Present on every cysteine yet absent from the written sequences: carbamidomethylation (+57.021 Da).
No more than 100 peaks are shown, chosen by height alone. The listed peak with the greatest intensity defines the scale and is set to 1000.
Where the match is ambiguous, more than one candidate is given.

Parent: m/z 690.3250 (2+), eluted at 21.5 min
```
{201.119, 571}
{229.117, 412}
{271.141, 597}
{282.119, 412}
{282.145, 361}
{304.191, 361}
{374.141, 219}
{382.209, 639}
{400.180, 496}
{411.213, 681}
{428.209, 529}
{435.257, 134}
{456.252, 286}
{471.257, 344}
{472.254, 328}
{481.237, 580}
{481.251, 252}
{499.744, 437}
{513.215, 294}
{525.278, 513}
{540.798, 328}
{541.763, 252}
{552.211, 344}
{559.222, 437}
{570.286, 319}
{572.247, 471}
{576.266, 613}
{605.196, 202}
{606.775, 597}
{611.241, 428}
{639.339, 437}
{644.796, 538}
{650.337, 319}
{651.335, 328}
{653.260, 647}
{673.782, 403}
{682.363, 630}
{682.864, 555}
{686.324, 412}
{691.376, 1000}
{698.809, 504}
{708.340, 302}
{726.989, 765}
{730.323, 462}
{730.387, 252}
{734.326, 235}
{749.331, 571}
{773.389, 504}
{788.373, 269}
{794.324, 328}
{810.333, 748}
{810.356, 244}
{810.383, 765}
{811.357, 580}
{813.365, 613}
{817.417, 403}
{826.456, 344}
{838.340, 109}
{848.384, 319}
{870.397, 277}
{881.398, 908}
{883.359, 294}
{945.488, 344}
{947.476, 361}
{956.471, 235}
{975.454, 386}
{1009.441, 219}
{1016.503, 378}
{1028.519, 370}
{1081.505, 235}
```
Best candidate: EVAAGAACGSALM[Oxidation]R
How sure: 90%
Error: +1.5 ppm | Bond coverage: 6 of 13 | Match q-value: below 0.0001 | Protein: tRNA-dihydrouridine synthase (CCNA_01813, A0A0H3CAD3) | Protein positions: 108-121 | Organism: Caulobacter vibrioides
Peak assignments: a2 = 201.119; b2 = 229.117; b3-18 = 282.145; b5 = 428.209; b6-18 = 481.237; b7 = 570.286; y12^2+ = 576.266; y6 = 650.337; b8 = 730.323; y7 = 810.356; y8 = 881.398; y10 = 1009.441

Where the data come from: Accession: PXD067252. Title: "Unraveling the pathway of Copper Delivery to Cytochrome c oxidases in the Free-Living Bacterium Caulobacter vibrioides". Sample: Caulobacter vibrioides NA1000. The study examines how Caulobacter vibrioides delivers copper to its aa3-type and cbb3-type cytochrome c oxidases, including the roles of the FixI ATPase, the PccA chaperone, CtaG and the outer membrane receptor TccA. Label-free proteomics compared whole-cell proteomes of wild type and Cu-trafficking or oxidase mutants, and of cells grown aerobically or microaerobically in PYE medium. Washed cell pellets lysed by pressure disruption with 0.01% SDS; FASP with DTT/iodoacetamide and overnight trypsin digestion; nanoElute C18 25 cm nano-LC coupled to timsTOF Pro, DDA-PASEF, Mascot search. Sample details: strain: NA1000; material: whole cells. Proteins were digested with trypsin. Spectra were acquired on timsTOF Pro.